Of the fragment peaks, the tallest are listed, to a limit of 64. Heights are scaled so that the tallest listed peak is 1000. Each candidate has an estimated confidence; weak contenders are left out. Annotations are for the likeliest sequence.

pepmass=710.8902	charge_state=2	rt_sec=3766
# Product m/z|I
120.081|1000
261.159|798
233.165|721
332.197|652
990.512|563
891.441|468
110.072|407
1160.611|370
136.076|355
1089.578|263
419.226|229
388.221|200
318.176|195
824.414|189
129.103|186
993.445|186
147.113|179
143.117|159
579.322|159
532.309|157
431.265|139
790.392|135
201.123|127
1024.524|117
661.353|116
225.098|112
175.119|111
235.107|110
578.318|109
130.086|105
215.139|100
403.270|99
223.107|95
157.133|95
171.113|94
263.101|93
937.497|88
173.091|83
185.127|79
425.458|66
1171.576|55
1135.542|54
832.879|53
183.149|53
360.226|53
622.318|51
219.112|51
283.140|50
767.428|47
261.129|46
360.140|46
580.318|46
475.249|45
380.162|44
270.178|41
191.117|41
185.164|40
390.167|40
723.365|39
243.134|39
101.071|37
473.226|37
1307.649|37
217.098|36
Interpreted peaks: y1 (147.113), y3 (318.176), y4 (419.226), y5 (532.309), y6 (661.353), y7 (790.392), y8 (891.441), y9 (990.512), y10 (1089.578), b2 (261.159), b3 (332.197), b4 (431.265), b11 (1160.611), y1-18 (129.103), y1-17 (130.086), a2 (233.165), a4 (403.270), internal AV-28 (143.117), internal AV (171.113), internal FA-28 (191.117), internal VT (201.123), internal LT (215.139), internal FA (219.112), internal EL (243.134), internal AVV (270.178), internal TEE (360.140), internal TEEL (473.226), immonium F (120.081)
ID: LFAVVTEELTGNK
Conf.: 0.99
Modified residues: none
Formula: C64H105N15O21
Theoretical neutral mass: 1419.7609 Da
Cleavages seen: 11 of 12
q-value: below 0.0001
Measured neutral mass: 1419.766 Da
Order not fixed by the main ion series: L1-F2

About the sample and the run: Organism(s): Drosophila melanogaster. The sample: material: flight muscle. The proteins underwent trypsin digestion. Spectra were recorded on Q Exactive HF using HCD fragmentation.